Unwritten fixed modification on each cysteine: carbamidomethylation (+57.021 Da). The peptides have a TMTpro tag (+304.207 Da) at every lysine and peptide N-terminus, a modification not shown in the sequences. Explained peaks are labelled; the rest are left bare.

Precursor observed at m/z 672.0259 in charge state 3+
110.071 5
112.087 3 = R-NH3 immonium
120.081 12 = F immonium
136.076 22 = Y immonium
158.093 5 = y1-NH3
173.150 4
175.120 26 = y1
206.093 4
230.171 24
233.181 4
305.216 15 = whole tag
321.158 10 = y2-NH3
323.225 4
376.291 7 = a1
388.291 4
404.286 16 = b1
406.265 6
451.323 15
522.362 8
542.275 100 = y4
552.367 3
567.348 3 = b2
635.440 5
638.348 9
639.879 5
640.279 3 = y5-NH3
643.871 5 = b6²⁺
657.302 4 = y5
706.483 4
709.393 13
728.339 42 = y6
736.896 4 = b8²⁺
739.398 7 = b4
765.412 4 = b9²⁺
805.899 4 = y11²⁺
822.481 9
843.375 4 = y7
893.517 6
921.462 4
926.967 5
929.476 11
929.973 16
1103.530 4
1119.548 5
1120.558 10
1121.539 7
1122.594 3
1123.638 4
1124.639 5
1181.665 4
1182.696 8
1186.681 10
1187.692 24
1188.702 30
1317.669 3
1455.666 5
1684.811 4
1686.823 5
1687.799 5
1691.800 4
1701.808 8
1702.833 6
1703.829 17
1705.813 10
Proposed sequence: VYGDKDADGFYR, near certain
Explained intensity: 46%
Backbone bonds with an ion: 9 of 11
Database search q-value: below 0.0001

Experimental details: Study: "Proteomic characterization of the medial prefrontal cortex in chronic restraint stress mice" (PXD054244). Source organism: Mus musculus. Conditions of this sample: material: medial prefrontal cortex. Peptides were produced with trypsin as the protease. Data were collected on Orbitrap Fusion Lumos.